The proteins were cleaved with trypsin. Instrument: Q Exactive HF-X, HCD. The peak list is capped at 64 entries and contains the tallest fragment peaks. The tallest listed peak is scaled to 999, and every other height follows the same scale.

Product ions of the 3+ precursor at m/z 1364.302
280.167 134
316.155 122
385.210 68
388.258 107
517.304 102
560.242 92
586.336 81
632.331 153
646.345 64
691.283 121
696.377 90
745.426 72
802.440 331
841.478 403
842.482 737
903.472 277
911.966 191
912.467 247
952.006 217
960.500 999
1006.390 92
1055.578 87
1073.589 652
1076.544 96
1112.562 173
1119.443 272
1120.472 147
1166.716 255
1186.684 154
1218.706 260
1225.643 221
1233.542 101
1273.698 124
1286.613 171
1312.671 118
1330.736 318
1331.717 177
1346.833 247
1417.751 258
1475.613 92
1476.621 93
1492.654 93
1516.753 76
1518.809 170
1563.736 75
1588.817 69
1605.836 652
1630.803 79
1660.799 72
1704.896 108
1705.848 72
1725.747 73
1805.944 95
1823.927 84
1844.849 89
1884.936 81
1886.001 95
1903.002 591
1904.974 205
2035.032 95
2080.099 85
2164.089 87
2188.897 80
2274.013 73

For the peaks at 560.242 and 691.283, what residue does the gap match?
Gap of 131.041 observed, consistent with residue mass 131.040 for methionine (M).

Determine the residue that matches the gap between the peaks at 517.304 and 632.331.
The observed gap, 115.027, agrees with the residue mass of aspartate (D), 115.027.

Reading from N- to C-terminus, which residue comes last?
That is lysine (K).

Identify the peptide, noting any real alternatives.
TNESQMSNNINMQSYSVEMPTVSTSGSIIGTGIDELQK [almost certain]

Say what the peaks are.
960.500 = y9 | 1605.836 = y16 | 1073.589 = y10 | 1903.002 = y19 | 802.440 = y7 | 1330.736 = y13 | 903.472 = y8 | 1417.751 = y14 | 952.006 = y19 2+ | 1518.809 = y15 | 1186.684 = y11 | 632.331 = y5 | 1273.698 = y12 | 691.283 = b6 | 1704.896 = y17 | 388.258 = y3 | 517.304 = y4 | 1886.001 = y19-NH3 | 1805.944 = y18 | 1476.621 = b13-NH3 M+1 | 560.242 = b5 | 1475.613 = b13-NH3 | 1006.390 = b9 | 1055.578 = y10-H2O | 2188.897 = b19 | 1588.817 = y16-NH3 | 385.210 = int(PTVS)

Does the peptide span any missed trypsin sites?
No.

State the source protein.
Zinc finger protein 281 (Znf281, Q99LI5), residues 420 to 457.

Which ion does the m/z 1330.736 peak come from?
The m/z 1330.736 peak is y13, meaning the last 13 residues (GSIIGTGIDELQK), charge 1+.